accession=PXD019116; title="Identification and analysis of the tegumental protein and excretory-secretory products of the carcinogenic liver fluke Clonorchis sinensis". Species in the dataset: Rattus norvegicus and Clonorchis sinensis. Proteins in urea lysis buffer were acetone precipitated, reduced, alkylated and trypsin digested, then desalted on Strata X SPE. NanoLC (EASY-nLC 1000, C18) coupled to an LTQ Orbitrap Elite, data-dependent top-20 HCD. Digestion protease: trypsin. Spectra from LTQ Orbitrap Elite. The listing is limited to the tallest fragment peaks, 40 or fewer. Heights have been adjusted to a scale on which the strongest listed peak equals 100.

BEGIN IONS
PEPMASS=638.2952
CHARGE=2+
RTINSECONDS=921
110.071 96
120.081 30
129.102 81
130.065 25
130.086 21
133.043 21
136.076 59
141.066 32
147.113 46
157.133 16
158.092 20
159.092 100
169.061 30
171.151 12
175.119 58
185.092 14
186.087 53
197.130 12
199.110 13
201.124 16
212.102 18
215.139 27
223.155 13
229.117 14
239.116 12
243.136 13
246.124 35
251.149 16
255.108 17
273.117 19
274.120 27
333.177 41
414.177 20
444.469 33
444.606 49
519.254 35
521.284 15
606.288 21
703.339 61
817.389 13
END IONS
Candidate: ANSWNPSWGEK [near certain]
Modified residues: none | Theoretical neutral mass: 1274.5680 Da | Error: +6.1 ppm | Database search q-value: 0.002 | Precursor neutral mass: 1274.576 Da | Termini: one end was not made by the enzyme | Order taken from the database: A1-N2, G9-E10
Ions assigned: 147.11 y1; 333.18 y3; 519.25 y4; 606.29 y5; 703.34 y6; 817.39 y7; 186.09 b2; 273.12 b3; 129.10 y1-H2O; 130.09 y1-NH3; 169.06 b2-NH3; 255.11 b3-H2O; 158.09 a2; 159.09 W immonium